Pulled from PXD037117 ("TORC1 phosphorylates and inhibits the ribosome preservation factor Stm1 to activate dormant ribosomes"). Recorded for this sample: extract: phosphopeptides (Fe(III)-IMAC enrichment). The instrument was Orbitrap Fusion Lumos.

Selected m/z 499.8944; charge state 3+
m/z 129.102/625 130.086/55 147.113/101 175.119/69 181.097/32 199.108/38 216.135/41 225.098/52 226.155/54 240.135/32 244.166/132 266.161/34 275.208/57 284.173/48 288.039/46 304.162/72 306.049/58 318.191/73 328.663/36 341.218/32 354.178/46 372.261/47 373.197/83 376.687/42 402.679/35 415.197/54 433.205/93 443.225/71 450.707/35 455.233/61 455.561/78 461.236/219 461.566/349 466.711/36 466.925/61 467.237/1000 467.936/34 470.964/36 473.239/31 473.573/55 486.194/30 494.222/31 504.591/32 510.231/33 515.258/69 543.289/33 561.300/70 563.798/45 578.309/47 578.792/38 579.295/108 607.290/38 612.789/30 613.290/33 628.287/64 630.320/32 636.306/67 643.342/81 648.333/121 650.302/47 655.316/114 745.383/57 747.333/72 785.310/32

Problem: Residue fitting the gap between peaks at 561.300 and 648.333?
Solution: Subtraction gives 87.033, which matches the residue mass of serine (S) (87.032).

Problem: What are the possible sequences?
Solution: KDRDAS(ph)PSKEER
Confidence: 99%

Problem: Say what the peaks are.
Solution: y1 175.119; a2 216.135; y2 304.162; y6²⁺ 373.197; b7-H3PO4²⁺ 376.687; y3-H2O 415.197; y3 433.205; y8-H3PO4²⁺ 443.225; parent-H3PO4³⁺ 467.237; parent-NH3³⁺ 494.222; b4 515.258; y4-H2O 543.289; y4 561.300; y10-H3PO4²⁺ 578.792; b11-H3PO4²⁺ 613.290; y5-H2O 630.320; y11-H3PO4²⁺ 636.306; y5 648.333; b6-H3PO4 655.316; y6 745.383